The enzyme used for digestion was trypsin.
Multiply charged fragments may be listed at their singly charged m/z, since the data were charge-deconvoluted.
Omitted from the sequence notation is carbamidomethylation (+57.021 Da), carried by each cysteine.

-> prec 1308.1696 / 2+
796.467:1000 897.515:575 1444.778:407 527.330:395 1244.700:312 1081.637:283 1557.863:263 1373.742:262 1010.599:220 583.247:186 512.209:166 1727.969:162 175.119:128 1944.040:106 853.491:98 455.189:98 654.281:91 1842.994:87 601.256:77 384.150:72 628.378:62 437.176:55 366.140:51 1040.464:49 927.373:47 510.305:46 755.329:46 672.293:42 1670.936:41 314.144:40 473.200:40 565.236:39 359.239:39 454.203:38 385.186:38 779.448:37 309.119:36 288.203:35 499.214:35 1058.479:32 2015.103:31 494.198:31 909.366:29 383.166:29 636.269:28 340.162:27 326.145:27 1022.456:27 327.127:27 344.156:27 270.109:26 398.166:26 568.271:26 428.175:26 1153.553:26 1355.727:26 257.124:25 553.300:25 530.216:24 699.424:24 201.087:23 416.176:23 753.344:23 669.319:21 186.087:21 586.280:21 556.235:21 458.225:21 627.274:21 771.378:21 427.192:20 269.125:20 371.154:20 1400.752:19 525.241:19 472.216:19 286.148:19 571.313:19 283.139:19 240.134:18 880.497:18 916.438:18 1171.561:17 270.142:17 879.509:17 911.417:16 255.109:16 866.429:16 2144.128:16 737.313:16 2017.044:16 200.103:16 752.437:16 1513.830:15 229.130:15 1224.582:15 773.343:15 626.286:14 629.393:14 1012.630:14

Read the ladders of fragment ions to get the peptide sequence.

The 2+ precursor ion, m/z 1308.1696, has neutral mass 2614.325 Da.

Series: y; read from: C-terminus; start: water plus a proton (19.018):
y1 175.119: +156.101 = R
y2 288.203: +113.084 = L/I
y3 359.239: +71.036 = A
y5 527.330: +168.091 = a gap that could be A + P
y6 628.378: +101.048 = T
y8 796.467: +168.089 = a gap that could be A + P
y9 897.515: +101.048 = T
y10 1010.599: +113.084 = L/I
y11 1081.637: +71.038 = A
y12 1244.700: +163.063 = Y
y13 1373.742: +129.042 = E
y14 1444.778: +71.036 = A
y15 1557.863: +113.085 = L/I
y16 1670.936: +113.073 = L/I
y17 1727.969: +57.033 = G
y18 1842.994: +115.025 = D
y19 1944.040: +101.046 = T
Beyond the last y ion, up to the whole peptide (MH+): 671.29 = residues not identified by this step

For the b series, read from the N-terminus and start from a proton (1.007):
b ion 473.200: +472.193 = residues not identified by this step
b ion 530.216: +57.016 = G
b ion 601.256: +71.040 = A
b ion 672.293: +71.037 = A
b ion 773.343: +101.050 = T
b ion 1058.479: +285.136 = a gap that could be E + R, or V + W
b ion 1171.561: +113.082 = L/I

What the steps support is <472.193>GAATDGLLAEYALT<168.089>T<168.091>ALR; they leave the rest open. Each L may be isoleucine.

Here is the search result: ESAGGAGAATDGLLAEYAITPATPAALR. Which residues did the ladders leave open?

472.193 Da is ESAGGA, whose residues add up to 472.192.
168.089 Da is PA, whose residues add up to 168.090.
168.091 Da is PA, whose residues add up to 168.090.
Its calculated mass is 2614.324 Da, and the precursor gives 2614.325.

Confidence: high
Assignments:
| m/z | ion |
|---|---|
| 175.119 | y1 |
| 186.087 | internal-AGG |
| 200.103 | internal-AGA |
| 201.087 | internal-AE |
| 240.134 | internal-PAA |
| 257.124 | internal-AGGA |
| 270.109 | b3-H2O |
| 288.203 | y2 |
| 327.127 | b4-H2O |
| 359.239 | y3 |
| 384.150 | b5-H2O |
| 455.189 | b6-H2O |
| 473.200 | b6 |
| 510.305 | y5-NH3 |
| 512.209 | b7-H2O |
| 527.330 | y5 |
| 530.216 | b7 |
| 583.247 | b8-H2O |
| 601.256 | b8 |
| 628.378 | y6 |
| 654.281 | b9-H2O |
| 672.293 | b9 |
| 755.329 | b10-H2O |
| 773.343 | b10 |
| 796.467 | y8 |
| 879.509 | y9-H2O |
| 880.497 | y9-NH3 |
| 897.515 | y9 |
| 927.373 | b12-H2O |
| 1010.599 | y10 |
| 1040.464 | b13-H2O |
| 1058.479 | b13 |
| 1081.637 | y11 |
| 1153.553 | b14-H2O |
| 1171.561 | b14 |
| 1224.582 | b15-H2O |
| 1244.700 | y12 |
| 1355.727 | y13-H2O |
| 1373.742 | y13 |
| 1444.778 | y14 |
| 1557.863 | y15 |
| 1670.936 | y16 |
| 1727.969 | y17 |
| 1842.994 | y18 |
| 1944.040 | y19 |